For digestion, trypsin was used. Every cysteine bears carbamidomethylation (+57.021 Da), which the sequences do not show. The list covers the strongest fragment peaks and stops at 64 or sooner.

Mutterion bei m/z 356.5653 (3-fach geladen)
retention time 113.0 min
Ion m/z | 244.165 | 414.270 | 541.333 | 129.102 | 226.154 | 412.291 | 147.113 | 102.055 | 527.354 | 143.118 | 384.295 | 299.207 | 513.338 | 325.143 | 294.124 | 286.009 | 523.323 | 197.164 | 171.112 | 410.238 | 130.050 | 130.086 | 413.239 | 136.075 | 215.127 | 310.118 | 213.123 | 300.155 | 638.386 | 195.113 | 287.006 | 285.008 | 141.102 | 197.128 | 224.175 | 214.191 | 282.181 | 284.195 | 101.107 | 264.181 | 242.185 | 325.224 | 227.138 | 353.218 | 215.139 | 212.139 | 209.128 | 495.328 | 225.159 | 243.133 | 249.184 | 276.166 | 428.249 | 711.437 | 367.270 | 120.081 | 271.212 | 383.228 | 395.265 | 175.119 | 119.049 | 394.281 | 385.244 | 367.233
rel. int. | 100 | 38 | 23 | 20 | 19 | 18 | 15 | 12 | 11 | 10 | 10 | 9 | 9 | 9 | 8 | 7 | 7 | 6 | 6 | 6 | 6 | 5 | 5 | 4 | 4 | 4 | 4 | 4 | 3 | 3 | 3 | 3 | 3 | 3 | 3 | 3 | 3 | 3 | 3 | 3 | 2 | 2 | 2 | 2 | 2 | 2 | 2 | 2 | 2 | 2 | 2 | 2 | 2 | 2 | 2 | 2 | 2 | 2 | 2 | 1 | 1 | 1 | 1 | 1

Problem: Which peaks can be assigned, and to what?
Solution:
mz,ion
147.113,y1 +K
244.165,y2 +P
414.270,y4 +GL
527.354,y5 +L
264.181,y5²⁺
385.244,y7²⁺ +LE
242.185,b2 +KL
299.207,b3 +G
412.291,b4 +L
541.333,b5 +E
711.437,b7 +LG
129.102,y1-H2O
130.086,y1-NH3
226.154,y2-H2O
227.138,y2-NH3
638.386,y6-H2O
224.175,b2-H2O
225.159,b2-NH3
282.181,b3-NH3
141.102,b3-H2O²⁺
394.281,b4-H2O
395.265,b4-NH3
523.323,b5-H2O
101.107,a1
214.191,a2
271.212,a3
384.295,a4
513.338,a5
143.118,internal LG-CO
171.112,internal LG
215.139,internal LE-CO
243.133,internal LE
284.195,internal LGL
300.155,internal GLE
413.239,internal LGLE
102.055,Imm-E

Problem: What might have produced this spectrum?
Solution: KLGLELGLPK
Confidence: 99%

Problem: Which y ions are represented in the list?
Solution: y1, y2, y4, y5 and y7.